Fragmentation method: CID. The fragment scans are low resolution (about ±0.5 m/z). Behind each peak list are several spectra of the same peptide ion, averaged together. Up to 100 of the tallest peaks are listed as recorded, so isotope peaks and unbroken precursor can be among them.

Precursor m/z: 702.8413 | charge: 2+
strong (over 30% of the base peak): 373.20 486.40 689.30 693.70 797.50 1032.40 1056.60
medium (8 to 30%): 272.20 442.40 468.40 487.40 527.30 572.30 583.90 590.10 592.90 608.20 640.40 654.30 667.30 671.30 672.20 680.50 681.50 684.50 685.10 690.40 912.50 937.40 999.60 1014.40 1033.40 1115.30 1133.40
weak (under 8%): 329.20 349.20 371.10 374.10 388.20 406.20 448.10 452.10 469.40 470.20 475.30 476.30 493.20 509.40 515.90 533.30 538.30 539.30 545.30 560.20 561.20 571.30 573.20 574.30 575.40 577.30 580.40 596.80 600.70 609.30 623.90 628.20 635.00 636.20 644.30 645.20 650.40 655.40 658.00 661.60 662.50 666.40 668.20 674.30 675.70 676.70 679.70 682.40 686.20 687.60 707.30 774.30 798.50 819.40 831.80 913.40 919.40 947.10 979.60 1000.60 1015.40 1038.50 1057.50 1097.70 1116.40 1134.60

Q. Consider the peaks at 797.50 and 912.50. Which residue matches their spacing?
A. With a residue mass of 115.03, aspartate (D) matches the gap of 115.00.

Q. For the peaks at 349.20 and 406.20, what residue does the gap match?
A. Measured gap 57.00 versus residue mass 57.02: a match to glycine (G).

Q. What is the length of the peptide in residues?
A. 13 residues long.

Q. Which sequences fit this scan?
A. GYQGSDVPDLTPR [99%]

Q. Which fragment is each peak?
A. 272.20 y2, 349.20 b3, 373.20 y3, 374.10 y3 M+1, 388.20 b4-H2O, 406.20 b4, 468.40 y4-H2O, 475.30 b5-H2O, 486.40 y4, 487.40 y4 M+1, 493.20 b5, 583.90 y11-H2O^2, 592.90 y11^2, 608.20 b6, 689.30 b7-H2O, 690.40 b7-H2O M+1, 693.70 precursor-H2O^2, 707.30 b7, 797.50 y7, 798.50 y7 M+1, 912.50 y8, 913.40 y8 M+1, 919.40 b9, 999.60 y9, 1000.60 y9 M+1, 1014.40 b10-H2O, 1032.40 b10, 1033.40 b10 M+1, 1038.50 y10-H2O, 1056.60 y10, 1057.50 y10 M+1, 1133.40 b11, 1134.60 b11 M+1

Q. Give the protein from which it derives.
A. Nuclease 1, mitochondrial (pnu1, Q10480), residues 29 to 41.

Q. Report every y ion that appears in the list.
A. y2, y3, y4, y7, y8, y9, y10 and y11.

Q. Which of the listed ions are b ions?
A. b3, b4, b5, b6, b7, b9, b10 and b11.

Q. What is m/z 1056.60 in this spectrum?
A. The signal at m/z 1056.60 is annotated y10: the last 10 residues (GSDVPDLTPR), charge 1+.